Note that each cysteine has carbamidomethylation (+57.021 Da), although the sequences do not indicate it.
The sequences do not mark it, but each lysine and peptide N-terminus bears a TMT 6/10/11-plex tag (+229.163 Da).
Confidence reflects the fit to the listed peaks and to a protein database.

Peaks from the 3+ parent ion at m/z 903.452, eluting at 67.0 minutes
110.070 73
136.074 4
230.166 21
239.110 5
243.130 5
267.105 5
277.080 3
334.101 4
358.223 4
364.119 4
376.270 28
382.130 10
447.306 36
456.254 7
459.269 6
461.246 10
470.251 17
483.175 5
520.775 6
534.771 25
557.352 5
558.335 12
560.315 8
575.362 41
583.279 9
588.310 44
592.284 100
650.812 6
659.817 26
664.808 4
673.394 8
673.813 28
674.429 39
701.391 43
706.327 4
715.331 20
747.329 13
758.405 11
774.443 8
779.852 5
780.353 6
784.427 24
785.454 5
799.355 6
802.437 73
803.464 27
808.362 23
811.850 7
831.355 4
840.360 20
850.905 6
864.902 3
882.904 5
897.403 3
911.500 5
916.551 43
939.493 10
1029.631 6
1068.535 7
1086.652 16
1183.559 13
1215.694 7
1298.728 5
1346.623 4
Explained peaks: 376.27 y_1+; 447.31 y_2+; 575.36 y_3+; 674.43 y_4+; 803.46 y_5+; 916.55 y_6+; 1029.63 y_7+; 1086.65 y_8+; 1215.69 y_9+; 358.22 b_2+; 459.27 b_3+; 588.31 b_4+; 701.39 b_5+; 802.44 b_6+; 939.49 b_7+; 470.25 b_7++; 1068.54 b_8+; 534.77 b_8++; 1183.56 b_9+; 592.28 b_9++; 1346.62 b_10+; 673.81 b_10++; 747.33 b_11++; 811.85 b_12++; 840.36 b_13++; 557.35 y_3-H2O+; 558.34 y_3-NH3+; 785.45 y_5-H2O+; 1298.73 y_10-CH4SO+; 784.43 b_6-H2O+; 461.25 b_7-H2O++; 583.28 b_9-H2O++; 664.81 b_10-H2O++; 831.36 b_13-H2O++; 560.32 a_4+; 673.39 a_5+; 774.44 a_6+; 911.50 a_7+; 239.11 int TH; 243.13 int EL; 267.11 int HE; 277.08 int M(ox)E; 334.10 int M(ox)EG; 364.12 int HED-H2O; 382.13 int HED; 483.18 int THED; 110.07 immonium H; 136.07 immonium Y; 230.17 cleaved tag
ID: GATELTHEDYM(ox)EGILEVQAK
Reliability: 99%
Other candidates: n/a
Modified residues: oxidation on M11; Formula: C112[13C]8H192N26[15N]2O40S; Calculated monoisotopic mass: 2707.3780 Da; Intensity explained: 87%; Cleavages seen: 18 of 19; Protein match: 26S proteasome regulatory subunit 6A (Psmc3, O88685); Species: Mus musculus; Precursor neutral mass: 2707.334 Da; Order not shown by the fragments: G1-A2

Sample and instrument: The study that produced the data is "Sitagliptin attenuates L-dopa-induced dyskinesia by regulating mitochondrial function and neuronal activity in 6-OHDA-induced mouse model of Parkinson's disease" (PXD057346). Material from Mus musculus was analysed. The sample: run type: fraction series; material: striatum; mixed conditions: vehicle + L-dopa and sitagliptin + L-dopa; fraction: fraction 05. The protein sample was treated with trypsin for digestion. Fragment spectra were generated by HCD and measured on Orbitrap Exploris 240.